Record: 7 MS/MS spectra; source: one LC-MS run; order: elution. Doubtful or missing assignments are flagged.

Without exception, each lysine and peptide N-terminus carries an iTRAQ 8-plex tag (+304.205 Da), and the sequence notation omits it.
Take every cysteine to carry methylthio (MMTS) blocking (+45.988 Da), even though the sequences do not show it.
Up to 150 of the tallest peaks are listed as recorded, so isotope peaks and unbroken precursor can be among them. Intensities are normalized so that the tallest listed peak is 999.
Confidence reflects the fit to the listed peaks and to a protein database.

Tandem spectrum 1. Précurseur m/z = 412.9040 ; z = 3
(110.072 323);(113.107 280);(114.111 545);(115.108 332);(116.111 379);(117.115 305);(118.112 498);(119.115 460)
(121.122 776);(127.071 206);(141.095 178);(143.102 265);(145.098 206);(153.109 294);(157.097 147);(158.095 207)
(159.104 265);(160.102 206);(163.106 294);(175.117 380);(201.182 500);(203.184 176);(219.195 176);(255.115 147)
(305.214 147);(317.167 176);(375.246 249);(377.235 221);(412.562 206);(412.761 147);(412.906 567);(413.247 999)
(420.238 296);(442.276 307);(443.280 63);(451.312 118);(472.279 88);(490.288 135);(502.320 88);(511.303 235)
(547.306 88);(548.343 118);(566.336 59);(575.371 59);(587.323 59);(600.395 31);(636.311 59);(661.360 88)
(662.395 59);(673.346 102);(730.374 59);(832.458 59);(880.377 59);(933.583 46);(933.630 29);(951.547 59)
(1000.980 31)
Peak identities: none made
Candidate peptides: not identified

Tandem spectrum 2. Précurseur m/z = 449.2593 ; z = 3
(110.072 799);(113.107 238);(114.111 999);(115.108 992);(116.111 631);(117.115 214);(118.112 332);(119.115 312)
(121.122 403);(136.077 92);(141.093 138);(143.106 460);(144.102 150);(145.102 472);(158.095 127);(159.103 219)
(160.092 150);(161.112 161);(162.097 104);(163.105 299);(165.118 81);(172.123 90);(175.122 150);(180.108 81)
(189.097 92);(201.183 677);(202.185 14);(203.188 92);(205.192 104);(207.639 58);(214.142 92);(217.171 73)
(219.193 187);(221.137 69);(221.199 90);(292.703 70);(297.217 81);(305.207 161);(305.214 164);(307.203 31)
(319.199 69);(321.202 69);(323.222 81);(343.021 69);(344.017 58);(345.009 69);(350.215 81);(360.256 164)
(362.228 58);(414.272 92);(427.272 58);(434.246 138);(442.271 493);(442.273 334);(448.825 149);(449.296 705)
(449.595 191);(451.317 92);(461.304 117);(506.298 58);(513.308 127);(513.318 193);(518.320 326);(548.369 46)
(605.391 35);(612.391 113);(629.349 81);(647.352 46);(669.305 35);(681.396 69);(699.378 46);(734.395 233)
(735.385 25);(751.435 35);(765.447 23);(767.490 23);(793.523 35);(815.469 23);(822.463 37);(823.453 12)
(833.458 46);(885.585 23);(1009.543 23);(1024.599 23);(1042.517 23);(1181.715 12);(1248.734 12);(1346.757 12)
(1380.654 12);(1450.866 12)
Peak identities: none made
Candidate peptides: unassigned

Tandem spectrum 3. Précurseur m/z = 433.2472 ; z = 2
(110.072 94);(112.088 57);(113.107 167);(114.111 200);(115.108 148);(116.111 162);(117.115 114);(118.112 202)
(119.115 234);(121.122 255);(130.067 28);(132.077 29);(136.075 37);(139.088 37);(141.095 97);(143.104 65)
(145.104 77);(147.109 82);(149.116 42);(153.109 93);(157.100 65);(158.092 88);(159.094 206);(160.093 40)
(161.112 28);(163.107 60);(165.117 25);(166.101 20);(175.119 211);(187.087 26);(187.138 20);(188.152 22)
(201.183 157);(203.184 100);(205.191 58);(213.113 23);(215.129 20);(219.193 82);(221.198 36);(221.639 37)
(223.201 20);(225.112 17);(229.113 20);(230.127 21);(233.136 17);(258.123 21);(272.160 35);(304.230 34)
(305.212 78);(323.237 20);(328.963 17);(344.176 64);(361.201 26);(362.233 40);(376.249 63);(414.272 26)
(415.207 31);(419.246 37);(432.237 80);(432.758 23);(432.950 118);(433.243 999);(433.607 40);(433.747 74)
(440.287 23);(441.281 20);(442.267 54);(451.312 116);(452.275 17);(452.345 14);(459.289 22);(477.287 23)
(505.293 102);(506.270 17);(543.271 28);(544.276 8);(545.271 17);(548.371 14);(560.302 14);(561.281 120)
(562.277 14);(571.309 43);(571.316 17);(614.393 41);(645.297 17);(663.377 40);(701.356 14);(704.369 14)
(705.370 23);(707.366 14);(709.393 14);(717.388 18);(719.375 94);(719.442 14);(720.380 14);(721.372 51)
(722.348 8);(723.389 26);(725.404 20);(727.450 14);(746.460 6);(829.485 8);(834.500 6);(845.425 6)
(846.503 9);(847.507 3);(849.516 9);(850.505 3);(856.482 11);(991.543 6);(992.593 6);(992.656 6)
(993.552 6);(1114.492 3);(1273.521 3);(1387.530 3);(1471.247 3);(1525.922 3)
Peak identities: none made
Candidate peptides: no peptide assigned

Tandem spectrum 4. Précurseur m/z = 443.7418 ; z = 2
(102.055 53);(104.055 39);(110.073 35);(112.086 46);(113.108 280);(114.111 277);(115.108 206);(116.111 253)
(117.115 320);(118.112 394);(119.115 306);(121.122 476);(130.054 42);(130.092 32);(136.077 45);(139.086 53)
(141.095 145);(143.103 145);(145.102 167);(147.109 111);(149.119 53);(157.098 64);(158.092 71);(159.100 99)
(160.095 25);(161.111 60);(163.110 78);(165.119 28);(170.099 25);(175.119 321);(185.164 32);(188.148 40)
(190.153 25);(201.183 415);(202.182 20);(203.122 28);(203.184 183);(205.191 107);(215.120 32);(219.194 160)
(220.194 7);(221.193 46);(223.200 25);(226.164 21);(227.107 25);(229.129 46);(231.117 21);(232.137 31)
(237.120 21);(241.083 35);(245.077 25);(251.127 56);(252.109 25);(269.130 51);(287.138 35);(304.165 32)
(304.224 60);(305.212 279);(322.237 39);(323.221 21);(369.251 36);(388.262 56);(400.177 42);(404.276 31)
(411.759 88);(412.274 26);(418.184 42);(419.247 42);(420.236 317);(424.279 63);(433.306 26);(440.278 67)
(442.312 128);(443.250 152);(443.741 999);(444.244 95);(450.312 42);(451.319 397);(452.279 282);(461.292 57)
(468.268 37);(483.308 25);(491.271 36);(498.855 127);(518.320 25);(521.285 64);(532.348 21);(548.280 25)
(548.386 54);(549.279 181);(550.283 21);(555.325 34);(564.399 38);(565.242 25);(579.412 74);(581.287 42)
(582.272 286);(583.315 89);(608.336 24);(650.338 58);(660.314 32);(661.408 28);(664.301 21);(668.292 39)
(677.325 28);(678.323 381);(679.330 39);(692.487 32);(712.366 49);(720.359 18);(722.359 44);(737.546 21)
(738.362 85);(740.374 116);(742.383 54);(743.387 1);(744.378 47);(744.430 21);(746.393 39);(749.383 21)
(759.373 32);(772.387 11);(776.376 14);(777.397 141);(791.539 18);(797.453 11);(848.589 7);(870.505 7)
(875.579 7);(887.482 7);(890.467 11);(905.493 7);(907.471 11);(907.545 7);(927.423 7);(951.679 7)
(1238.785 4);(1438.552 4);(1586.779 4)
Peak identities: none made
Candidate peptides: no peptide assigned

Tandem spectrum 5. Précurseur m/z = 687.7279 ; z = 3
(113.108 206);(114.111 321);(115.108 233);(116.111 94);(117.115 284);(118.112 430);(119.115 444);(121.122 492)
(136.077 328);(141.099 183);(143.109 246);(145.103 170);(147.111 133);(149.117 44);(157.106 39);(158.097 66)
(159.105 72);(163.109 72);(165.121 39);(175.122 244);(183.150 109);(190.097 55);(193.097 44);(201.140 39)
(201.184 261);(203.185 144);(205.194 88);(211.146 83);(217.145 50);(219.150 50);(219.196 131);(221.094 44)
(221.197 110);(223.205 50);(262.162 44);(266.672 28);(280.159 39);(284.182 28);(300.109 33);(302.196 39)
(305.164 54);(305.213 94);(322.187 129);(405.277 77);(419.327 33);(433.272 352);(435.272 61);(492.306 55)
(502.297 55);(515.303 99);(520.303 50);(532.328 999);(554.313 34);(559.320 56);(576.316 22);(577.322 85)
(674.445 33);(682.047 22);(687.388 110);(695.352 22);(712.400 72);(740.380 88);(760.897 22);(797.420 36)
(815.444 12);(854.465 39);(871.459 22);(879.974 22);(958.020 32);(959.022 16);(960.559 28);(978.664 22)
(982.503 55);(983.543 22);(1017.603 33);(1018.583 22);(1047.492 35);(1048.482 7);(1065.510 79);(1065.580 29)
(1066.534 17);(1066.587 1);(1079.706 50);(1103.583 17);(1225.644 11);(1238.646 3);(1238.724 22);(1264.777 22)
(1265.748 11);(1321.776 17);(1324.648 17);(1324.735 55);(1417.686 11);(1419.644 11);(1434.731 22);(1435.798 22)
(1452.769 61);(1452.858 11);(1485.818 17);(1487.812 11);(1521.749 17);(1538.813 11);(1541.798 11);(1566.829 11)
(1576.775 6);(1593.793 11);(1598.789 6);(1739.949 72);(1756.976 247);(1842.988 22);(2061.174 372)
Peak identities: none made
Candidate peptides: unidentified

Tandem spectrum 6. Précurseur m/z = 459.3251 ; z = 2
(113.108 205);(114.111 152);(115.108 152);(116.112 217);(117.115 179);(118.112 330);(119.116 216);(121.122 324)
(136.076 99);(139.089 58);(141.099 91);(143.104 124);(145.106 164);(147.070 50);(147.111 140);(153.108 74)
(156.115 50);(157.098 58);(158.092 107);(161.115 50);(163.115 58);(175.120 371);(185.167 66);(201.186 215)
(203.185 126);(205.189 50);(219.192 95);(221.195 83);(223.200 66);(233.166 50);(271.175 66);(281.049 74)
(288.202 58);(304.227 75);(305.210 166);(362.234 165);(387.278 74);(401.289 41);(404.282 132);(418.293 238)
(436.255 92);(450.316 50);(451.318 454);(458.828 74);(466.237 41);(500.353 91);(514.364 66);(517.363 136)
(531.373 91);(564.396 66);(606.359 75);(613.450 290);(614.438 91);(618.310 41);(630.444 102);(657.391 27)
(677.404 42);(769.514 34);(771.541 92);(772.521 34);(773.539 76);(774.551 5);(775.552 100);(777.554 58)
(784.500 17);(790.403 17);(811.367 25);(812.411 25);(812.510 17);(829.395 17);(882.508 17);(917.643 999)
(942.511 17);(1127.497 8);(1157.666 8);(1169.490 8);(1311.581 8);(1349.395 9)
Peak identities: none made
Candidate peptides: no peptide assigned

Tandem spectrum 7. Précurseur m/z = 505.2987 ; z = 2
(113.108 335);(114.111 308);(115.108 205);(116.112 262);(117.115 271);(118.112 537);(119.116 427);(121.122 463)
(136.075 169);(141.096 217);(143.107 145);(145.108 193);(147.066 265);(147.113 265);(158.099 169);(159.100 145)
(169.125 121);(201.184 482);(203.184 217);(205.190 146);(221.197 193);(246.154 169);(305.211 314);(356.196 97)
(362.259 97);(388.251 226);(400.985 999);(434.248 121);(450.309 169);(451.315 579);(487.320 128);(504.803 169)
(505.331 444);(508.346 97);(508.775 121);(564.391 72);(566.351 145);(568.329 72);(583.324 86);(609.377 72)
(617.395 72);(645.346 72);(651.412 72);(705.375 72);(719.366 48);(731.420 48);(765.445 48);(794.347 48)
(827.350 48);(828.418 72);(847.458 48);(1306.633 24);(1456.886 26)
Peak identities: none made
Candidate peptides: no reliable match

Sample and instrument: Organism: Homo sapiens. Recorded for this sample: strain: Calu-3; material: cells. The proteins underwent trypsin digestion. Spectra were acquired on TripleTOF 5600.